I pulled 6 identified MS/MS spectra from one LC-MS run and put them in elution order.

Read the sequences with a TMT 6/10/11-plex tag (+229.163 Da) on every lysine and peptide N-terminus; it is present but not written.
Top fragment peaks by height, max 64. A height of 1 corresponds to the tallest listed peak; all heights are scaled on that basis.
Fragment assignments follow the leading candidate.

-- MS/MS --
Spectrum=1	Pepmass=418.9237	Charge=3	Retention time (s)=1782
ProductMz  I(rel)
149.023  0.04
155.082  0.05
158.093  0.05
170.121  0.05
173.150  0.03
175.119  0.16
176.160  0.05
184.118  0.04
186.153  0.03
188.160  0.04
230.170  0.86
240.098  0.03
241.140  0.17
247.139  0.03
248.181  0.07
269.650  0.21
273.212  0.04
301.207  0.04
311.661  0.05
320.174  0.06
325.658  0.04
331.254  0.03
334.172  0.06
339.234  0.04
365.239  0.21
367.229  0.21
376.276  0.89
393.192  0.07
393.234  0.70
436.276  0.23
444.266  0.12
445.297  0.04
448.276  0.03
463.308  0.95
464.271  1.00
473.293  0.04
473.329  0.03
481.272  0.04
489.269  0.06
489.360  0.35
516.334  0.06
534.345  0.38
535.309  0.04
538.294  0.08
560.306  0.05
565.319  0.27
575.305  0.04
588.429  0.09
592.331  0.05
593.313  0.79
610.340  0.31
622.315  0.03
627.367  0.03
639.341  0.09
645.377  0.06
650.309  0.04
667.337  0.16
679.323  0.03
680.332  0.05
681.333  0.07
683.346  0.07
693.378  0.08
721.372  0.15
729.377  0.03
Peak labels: 376.276: y1, 489.360: y2, 588.429: y3, 367.229: b1, 184.118: b1++, 481.272: b2, 241.140: b2++, 538.294: b3, 269.650: b3++, 667.337: b4, 334.172: b4++, 650.309: b4-NH3, 325.658: b4-NH3++, 339.234: a1, 639.341: a4, 230.170: cleaved tag
Sequence: HNGEVLK
Assignment confidence: confident
Modified residues: only the fixed ones
Mass error: -0.4 ppm
Residues the ladder does not order: none

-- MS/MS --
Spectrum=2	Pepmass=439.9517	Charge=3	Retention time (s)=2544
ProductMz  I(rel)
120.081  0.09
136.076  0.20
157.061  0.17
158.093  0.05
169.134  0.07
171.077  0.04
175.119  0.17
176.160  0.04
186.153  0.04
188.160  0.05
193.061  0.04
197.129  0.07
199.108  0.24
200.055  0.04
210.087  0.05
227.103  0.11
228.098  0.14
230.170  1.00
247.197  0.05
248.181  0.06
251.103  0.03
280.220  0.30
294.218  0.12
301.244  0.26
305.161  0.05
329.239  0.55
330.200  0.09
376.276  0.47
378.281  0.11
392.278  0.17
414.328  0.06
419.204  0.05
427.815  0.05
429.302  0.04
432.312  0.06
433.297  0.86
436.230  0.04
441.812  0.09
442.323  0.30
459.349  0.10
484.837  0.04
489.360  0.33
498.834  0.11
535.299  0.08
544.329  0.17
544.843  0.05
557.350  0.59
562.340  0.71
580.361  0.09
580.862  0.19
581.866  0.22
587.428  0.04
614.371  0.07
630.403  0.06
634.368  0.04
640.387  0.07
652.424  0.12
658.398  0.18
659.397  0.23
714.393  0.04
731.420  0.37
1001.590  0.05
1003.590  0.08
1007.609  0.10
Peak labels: 175.119: y1, 436.230: y3, 535.299: y4, 634.368: y5, 731.420: y6, 587.428: b1, 294.218: b1++, 392.278: b3++, 441.812: b4++, 498.834: b5++, 158.093: y1-NH3, 305.161: y2-NH3, 419.204: y3-NH3, 714.393: y6-NH3, 433.297: b4-NH3++, 120.081: immonium F, 230.170: cleaved tag
Sequence: KPVVNFR
Assignment confidence: confident
Modified residues: only the fixed ones
Mass error: -0.1 ppm
Protein match: UDP-glucuronosyltransferase (Ugt35B1, Q9XYN3)
Residues the ladder does not order: none

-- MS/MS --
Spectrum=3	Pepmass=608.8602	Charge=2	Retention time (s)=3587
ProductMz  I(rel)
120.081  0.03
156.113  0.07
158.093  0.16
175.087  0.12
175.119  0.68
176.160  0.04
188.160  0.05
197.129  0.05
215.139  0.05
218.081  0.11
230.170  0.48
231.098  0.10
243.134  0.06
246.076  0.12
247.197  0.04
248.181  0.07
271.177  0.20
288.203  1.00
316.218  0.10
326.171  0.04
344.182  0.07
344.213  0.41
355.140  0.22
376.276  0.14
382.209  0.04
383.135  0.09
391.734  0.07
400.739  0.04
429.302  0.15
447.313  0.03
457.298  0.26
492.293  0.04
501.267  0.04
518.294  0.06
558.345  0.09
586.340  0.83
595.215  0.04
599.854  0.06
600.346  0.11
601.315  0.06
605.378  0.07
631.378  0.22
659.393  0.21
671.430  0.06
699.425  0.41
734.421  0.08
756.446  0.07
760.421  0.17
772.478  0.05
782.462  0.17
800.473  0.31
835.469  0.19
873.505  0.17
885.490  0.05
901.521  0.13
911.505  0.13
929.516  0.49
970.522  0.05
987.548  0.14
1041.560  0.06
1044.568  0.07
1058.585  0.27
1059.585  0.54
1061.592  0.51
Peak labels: 175.119: y1, 288.203: y2, 518.294: y4, 631.378: y5, 760.421: y6, 873.505: y7, 344.213: b1, 457.298: b2, 586.340: b3, 699.425: b4, 800.473: b5, 929.516: b6, 158.093: y1-NH3, 271.177: y2-NH3, 501.267: y4-NH3, 782.462: b5-H2O, 911.505: b6-H2O, 316.218: a1, 429.302: a2, 558.345: a3, 671.430: a4, 772.478: a5, 901.521: a6, 599.854: precursor-H2O++, 600.346: precursor-NH3++, 197.129: internal-IT-H2O, 215.139: internal-IT, 231.098: internal-TE, 243.134: internal-IE, 326.171: internal-EIT-H2O, 344.182: internal-EIT, 230.170: cleaved tag
Sequence: NIEITELR
Assignment confidence: confident
Modified residues: only the fixed ones
Mass error: +2.7 ppm
Protein match: Protein lava lamp (lva, Q8MSS1)
Residues the ladder does not order: none

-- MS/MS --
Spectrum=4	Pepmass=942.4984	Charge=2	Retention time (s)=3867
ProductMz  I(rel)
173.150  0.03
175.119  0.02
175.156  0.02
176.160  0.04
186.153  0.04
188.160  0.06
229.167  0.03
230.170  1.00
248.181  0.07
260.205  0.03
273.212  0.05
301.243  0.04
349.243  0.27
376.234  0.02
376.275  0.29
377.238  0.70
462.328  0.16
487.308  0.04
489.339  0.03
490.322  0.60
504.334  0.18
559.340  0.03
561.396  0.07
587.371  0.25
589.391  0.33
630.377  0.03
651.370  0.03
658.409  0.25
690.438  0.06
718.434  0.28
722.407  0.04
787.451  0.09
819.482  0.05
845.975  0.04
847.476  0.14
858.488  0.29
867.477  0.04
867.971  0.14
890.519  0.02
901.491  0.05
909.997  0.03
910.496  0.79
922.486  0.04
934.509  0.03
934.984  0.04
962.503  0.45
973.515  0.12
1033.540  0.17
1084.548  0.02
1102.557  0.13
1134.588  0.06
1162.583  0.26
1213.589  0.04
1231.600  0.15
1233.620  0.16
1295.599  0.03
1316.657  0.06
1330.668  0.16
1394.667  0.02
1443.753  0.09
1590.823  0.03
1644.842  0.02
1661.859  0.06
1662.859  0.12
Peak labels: 376.275: y1, 504.334: y2, 651.370: y3, 722.407: y4, 922.486: y6, 1295.599: y9, 1394.667: y10, 377.238: b1, 490.322: b2, 589.391: b3, 718.434: b4, 847.476: b5, 962.503: b6, 1033.540: b7, 1162.583: b8, 1233.620: b9, 487.308: y2-NH3, 587.371: y3-CH4SO, 658.409: y4-CH4SO, 787.451: y5-CH4SO, 858.488: y6-CH4SO, 973.515: y7-CH4SO, 1102.557: y8-CH4SO, 1231.600: y9-CH4SO, 1330.668: y10-CH4SO, 1443.753: y11-CH4SO, 1316.657: b10-CH4SO, 349.243: a1, 462.328: a2, 561.396: a3, 690.438: a4, 819.482: a5, 934.509: a6, 1134.588: a8, 910.496: precursor-CH4SO++, 230.170: cleaved tag
Sequence: FIVEEDAEAM[+15.9949]QK
Assignment confidence: confident
Modified residues: oxidation on M10
Mass error: +3.7 ppm
Protein match: Troponin C, isoform 3 (TpnC73F, P47949)
Residues the ladder does not order: none

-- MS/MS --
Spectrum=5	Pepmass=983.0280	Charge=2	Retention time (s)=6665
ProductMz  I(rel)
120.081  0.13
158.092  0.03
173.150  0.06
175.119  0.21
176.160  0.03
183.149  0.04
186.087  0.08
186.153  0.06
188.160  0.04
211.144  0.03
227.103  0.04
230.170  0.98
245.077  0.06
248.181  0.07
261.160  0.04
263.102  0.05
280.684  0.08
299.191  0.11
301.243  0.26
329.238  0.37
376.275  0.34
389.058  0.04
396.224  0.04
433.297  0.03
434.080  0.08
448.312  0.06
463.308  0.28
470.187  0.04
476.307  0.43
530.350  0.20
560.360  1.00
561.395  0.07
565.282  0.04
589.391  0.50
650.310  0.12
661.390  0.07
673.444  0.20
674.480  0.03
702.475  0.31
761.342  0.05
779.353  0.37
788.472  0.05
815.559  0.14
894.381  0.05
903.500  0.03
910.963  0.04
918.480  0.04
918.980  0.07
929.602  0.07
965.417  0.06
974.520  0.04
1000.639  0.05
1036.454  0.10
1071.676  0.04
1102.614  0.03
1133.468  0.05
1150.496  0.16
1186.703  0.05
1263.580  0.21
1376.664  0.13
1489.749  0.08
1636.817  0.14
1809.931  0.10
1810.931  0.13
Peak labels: 175.119: y1, 650.310: y6, 779.353: y7, 894.381: y8, 965.417: y9, 1036.454: y10, 1150.496: y11, 1263.580: y12, 1376.664: y13, 1489.749: y14, 1636.817: y15, 329.238: b1, 476.307: b2, 589.391: b3, 702.475: b4, 815.559: b5, 929.602: b6, 1000.639: b7, 1071.676: b8, 1186.703: b9, 158.092: y1-NH3, 761.342: y7-H2O, 1133.468: y11-NH3, 301.243: a1, 448.312: a2, 561.395: a3, 674.480: a4, 974.520: precursor-NH3++, 186.087: internal-NA, 245.077: internal-DE, 261.160: internal-FL, 120.081: immonium F, 230.170: cleaved tag
Sequence: VFLILNAADESTSAER
Assignment confidence: confident
Modified residues: only the fixed ones
Mass error: -0.2 ppm
Protein match: Alpha-mannosidase (LManV, Q9VLI0)
Residues the ladder does not order: S11-E15

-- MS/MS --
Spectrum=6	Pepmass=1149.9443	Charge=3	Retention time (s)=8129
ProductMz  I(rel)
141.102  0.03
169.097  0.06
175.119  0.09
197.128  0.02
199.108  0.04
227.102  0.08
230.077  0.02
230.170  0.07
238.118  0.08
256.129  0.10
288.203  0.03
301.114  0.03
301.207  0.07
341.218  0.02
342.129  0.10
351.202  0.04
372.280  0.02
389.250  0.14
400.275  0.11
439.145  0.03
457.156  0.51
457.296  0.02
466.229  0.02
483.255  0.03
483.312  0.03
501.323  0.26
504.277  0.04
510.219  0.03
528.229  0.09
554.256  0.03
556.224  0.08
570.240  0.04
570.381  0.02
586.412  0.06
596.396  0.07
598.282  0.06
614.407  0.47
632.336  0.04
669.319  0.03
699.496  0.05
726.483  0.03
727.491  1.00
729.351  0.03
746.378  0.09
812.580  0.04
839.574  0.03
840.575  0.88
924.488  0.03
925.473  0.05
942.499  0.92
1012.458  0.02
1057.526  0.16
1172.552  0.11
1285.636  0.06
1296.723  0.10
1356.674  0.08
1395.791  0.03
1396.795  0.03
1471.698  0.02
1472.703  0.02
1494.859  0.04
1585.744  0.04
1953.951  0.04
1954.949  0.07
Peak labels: 175.119: y1, 288.203: y2, 389.250: y3, 504.277: y4, 632.336: y5, 746.378: y6, 942.499: y8, 1057.526: y9, 1172.552: y10, 1285.636: y11, 1356.674: y12, 1471.698: y13, 1585.744: y14, 1953.951: y18, 301.207: b1, 400.275: b2, 501.323: b3, 614.407: b4, 727.491: b5, 840.575: b6, 1296.723: b10, 1395.791: b11, 1494.859: b12, 729.351: y6-NH3, 924.488: y8-H2O, 925.473: y8-NH3, 483.312: b3-H2O, 596.396: b4-H2O, 372.280: a2, 586.412: a4, 699.496: a5, 812.580: a6, 141.102: internal-PA-CO, 169.097: internal-PA, 197.128: internal-VP, 199.108: internal-PE-CO, 227.102: internal-PE, 230.077: internal-ND, 238.118: internal-PAS-H2O, 256.129: internal-PAS, 301.114: internal-NDA, 342.129: internal-PED, 457.156: internal-PEDD, 483.255: internal-PASLN, 554.256: internal-PVNQD, 556.224: internal-PEDDV, 598.282: internal-PASLND, 230.170: cleaved tag, 1396.795: b11 13C, 1472.703: y13 13C, 1954.949: y18 13C
Sequence: AVTILLPEDDVVPASLNDALDDPVNQDTIR
Assignment confidence: confident
Modified residues: only the fixed ones
Mass error: +3.7 ppm
Protein match: Dynein heavy chain, cytoplasmic (Dhc64C, P37276)
Residues the ladder does not order: P7-D10, P13-L16, P23-V24

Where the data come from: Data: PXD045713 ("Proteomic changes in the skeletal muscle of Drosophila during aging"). Taxon: Drosophila melanogaster. The sample: run type: fraction series; strain: w1118; material: thorax (skeletal muscle), male; mixed conditions: age 1 week and 8 weeks; fraction: 13. Proteins were subjected to digestion with trypsin. Instrument: Orbitrap Fusion, HCD.